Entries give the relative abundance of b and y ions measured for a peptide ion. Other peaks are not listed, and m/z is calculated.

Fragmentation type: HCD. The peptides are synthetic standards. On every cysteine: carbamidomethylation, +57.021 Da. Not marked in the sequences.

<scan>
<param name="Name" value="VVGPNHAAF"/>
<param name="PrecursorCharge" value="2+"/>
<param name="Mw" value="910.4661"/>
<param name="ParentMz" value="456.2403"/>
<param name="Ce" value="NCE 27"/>
<mzs>166.086 199.144 237.123 256.166 302.664 308.160 328.661 338.182 357.172 373.701 406.706 445.219 559.262 604.320 656.315 675.357 713.337 746.394 812.405</mzs>
<intensities>113 302 20 35 3 4 33 8 73 10 83 70 26 12 70 21 999 49 144</intensities>
<annotation>"y1" "b2" "y2" "b3" "b6²⁺" "y3" "y6²⁺" "b7²⁺" "y7²⁺" "b8²⁺" "y8²⁺" "y4" "y5" "b6" "y6" "b7" "y7" "b8" "y8"</annotation>
</scan>

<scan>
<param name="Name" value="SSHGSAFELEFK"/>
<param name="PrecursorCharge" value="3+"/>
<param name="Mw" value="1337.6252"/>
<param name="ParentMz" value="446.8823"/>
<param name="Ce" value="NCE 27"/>
<mzs>147.113 264.114 268.658 294.181 312.130 337.648 369.152 402.170 406.713 423.224 456.184 527.221 536.308 626.304 665.350 674.289 803.332 812.419 916.416 1045.458</mzs>
<intensities>223 50 84 767 68 63 64 48 79 298 129 834 999 15 779 452 280 97 14 10</intensities>
<annotation>"y1" "b6²⁺" "y4²⁺" "y2" "b3" "b7²⁺" "b4" "b8²⁺" "y6²⁺" "y3" "b5" "b6" "y4" "y11²⁺" "y5" "b7" "b8" "y6" "b9" "b10"</annotation>
</scan>

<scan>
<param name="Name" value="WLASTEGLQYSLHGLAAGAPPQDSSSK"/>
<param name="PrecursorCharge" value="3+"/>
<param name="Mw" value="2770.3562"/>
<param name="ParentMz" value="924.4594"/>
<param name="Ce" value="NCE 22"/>
<mzs>300.171 371.208 408.209 423.204 458.240 559.287 688.330 711.852 748.347 811.910 828.923 845.400 864.441 893.442 899.960 916.437 928.471 957.471 963.989 973.458 1014.013 1042.524 1044.496 1107.045 1115.533 1149.557 1157.569 1201.085 1228.617 1236.589 1236.604 1285.638 1293.146</mzs>
<intensities>399 170 21 100 31 27 38 23 26 48 79 454 124 85 117 57 72 101 349 194 36 281 118 215 85 20 164 338 30 999 999 42 63</intensities>
<annotation>"b2" "b3" "y4" "y8²⁺" "b4" "b5" "b6" "y15²⁺" "y7" "y17²⁺" "b15²⁺" "y8" "b16²⁺" "y18²⁺" "b17²⁺" "y9" "b18²⁺" "y19²⁺" "b19²⁺" "y10" "y20²⁺" "y21²⁺" "y11" "y22²⁺" "y12" "b10" "y23²⁺" "y24²⁺" "y13" "b11" "y25²⁺" "y14" "y26²⁺"</annotation>
</scan>

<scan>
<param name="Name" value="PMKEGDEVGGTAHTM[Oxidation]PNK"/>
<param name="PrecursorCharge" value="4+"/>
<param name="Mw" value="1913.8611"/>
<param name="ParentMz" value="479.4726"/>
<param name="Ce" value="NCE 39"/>
<mzs>147.113 229.101 261.156 329.647 357.195 358.208 372.179 394.168 407.697 437.200 486.238 505.244 515.243 543.260 606.292 655.296 658.286 743.350 787.329</mzs>
<intensities>595 238 327 236 124 999 322 180 146 118 113 135 631 230 334 108 150 345 330</intensities>
<annotation>"y1" "b2" "y2" "b6²⁺" "b3" "y3" "y6²⁺" "b7²⁺" "y7²⁺" "b13³⁺" "b4" "y4" "y10²⁺" "b5" "y5" "b13²⁺" "b6" "y6" "b7"</annotation>
</scan>